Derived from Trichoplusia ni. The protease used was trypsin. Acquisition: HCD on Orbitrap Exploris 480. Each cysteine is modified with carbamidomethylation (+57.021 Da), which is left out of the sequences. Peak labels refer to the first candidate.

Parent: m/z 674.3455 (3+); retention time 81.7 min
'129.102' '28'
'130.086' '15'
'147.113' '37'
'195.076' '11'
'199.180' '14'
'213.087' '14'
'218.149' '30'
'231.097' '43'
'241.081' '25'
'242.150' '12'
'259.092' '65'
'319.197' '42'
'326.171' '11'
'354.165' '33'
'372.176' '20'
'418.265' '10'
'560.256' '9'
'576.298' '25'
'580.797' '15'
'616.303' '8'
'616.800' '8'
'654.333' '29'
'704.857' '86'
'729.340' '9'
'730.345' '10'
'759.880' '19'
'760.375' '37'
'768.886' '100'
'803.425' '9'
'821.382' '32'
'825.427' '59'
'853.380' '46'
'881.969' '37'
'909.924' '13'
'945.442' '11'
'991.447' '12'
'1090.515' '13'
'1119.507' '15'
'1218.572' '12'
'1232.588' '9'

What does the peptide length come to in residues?
Residues: 18.

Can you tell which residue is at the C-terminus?
Lysine (K)

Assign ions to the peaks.
y(1)-H2O (129.10), y(1)-NH3 (130.09), y(1) (147.11), y(2) (218.15), a(2) (231.10), b(2)-H2O (241.08), int LQ (242.15), b(2) (259.09), y(3) (319.20), b(3)-H2O (354.17), b(3) (372.18), y(4) (418.27), y(11)^2 (580.80), y(12)^2 (654.33), y(13)^2 (704.86), y(14)-H2O^2 (759.88), y(14)-NH3^2 (760.38), y(14)^2 (768.89), y(15)^2 (825.43), y(16)^2 (881.97)

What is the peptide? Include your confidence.
EELLQTFAREDEAAVTAK - 99%

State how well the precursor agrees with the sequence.
Theory gives m/z 674.3444; the error is then +1.7 ppm.

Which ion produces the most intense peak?
m/z 768.886 is labelled y(14)^2, which refers to the last 14 residues (QTFAREDEAAVTAK), charge 2+.

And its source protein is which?
Ribosomal protein L19 (LOC113496638, A0A7E5VTX2), residues 182 to 199.